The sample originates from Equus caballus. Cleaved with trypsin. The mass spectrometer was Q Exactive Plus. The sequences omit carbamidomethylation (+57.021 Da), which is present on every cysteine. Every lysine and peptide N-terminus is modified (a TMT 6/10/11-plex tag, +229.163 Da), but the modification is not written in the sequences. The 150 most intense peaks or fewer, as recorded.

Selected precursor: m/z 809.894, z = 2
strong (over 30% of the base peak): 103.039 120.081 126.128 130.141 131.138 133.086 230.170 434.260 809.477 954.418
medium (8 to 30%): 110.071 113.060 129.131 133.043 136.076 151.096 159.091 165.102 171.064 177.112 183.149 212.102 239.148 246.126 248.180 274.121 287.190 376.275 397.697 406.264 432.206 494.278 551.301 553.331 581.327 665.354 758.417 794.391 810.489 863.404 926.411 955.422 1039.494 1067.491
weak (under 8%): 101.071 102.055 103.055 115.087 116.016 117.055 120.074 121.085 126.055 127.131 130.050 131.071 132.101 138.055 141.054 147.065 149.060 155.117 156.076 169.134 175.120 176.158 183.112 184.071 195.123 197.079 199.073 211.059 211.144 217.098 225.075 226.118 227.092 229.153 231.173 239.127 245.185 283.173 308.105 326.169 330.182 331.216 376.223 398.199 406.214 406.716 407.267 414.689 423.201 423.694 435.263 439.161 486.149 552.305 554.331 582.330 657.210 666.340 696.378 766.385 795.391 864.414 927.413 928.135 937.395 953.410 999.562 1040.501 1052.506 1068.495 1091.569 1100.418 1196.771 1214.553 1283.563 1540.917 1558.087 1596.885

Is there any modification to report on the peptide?
No, nothing to report.

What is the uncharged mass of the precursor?
1617.773 Da. Working: subtract the proton mass 1.00728 from the m/z, then multiply by 2.

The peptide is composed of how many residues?
It has 11 residues.

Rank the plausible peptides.
#1 TYGNECIFCLL: 0.99

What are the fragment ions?
- imm. E, 102.055
- imm. F, 120.081
- imm. F iso1, 121.085
- reporter ion, 126.128
- reporter ion, 127.131
- reporter ion, 129.131
- reporter ion, 130.141
- reporter ion, 131.138
- y1, 132.101
- imm. C(cam), 133.043
- imm. Y, 136.076
- cleaved tag, 230.170
- cleaved tag iso1, 231.173
- y2, 245.185
- b1, 331.216
- b2, 494.278
- b3, 551.301
- b3 iso1, 552.305
- b4, 665.354
- a5, 766.385
- b5, 794.391
- b5 iso1, 795.391
- b6-NH3, 937.395
- b6, 954.418
- b6 iso1, 955.422
- b7, 1067.491
- b7 iso1, 1068.495
- b8, 1214.553

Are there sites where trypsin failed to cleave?
There are none.

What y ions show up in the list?
y1 and y2.

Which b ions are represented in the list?
b1, b2, b3, b4, b5, b6, b7 and b8.